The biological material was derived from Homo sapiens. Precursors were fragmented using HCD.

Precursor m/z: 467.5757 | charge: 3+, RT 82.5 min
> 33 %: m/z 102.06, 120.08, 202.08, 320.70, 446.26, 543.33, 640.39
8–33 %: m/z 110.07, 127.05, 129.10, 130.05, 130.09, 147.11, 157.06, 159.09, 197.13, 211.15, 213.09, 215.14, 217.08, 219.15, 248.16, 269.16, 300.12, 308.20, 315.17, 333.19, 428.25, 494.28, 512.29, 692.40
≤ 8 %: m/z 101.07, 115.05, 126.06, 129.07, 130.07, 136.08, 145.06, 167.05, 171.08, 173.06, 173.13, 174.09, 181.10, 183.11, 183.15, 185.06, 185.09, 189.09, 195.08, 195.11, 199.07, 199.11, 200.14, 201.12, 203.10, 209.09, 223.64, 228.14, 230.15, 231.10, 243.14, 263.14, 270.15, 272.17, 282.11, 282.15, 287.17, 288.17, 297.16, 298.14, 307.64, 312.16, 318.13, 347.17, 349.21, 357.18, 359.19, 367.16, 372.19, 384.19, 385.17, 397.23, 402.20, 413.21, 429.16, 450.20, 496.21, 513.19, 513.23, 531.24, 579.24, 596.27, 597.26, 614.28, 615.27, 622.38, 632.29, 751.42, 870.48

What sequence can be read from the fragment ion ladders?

Precursor record: m/z 467.5757 | charge 3+ | neutral mass 1399.705 Da.

The y-ion series, read from the C-terminus, with a start of 19.018 (water plus a proton):
y1 147.11: +128.09 = K
y2 333.19: +186.08 = W
y4 543.33: +210.14 = a gap that fits L/I + P (order open)
y5 640.39: +97.06 = P
y7 870.48: +230.09 = a gap that fits E + T, or M + V (order open)
Beyond the last y ion, up to the whole peptide (MH+): 530.23 = residues not identified by this step

b series read N-terminus first; origin at a proton (1.007):
b2 202.08: +201.07 = a gap that fits N + S (order open)
b3 315.17: +113.09 = L/I
b4 402.20: +87.03 = S
b5 531.24: +129.04 = E
b6 632.29: +101.05 = T

The complement of y 640.39 lies 129.04 from b 632.29: E

So far the sequence reads [201.07 Da]LSETEP[210.14 Da]WK, with masses in place of the unread parts. L is written for L/I.

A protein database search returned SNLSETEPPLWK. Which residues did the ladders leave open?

SN weighs 201.075, for the gap of 201.07.
PL weighs 210.137, for the gap of 210.14.
The peptide's calculated mass is 1399.698 Da.

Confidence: 0.99
Fragment matches: immonium E (102.06); y1-H2O (129.10); y1-NH3 (130.09); y1 (147.11); immonium W (159.09); int. LS-CO (173.13); a2 (174.09); int. LS-H2O (183.11); int. PL-CO (183.15); b2-NH3 (185.06); int. SE-CO (189.09); int. PP (195.11); int. SE-H2O (199.07); int. NL-CO (200.14); int. LS (201.12); b2 (202.08); int. ET-CO (203.10); int. PL (211.15); int. ET-H2O (213.09); int. SE (217.08); int. NL (228.14); int. ET (231.10); y4++ (272.17); a3 (287.17); b3-H2O (297.16); b3-NH3 (298.14); int. SET-H2O (300.12); int. PPL (308.20); b3 (315.17); int. SET (318.13); y5++ (320.70); y2 (333.19); b4-H2O (384.19); b4-NH3 (385.17); int. PLW (397.23); b4 (402.20); int. PPLW (494.28); b5-H2O (513.23); b5 (531.24); y4 (543.33); b6-H2O (614.28); b6-NH3 (615.27); b6 (632.29); y5 (640.39); y6-H2O (751.42); y7 (870.48)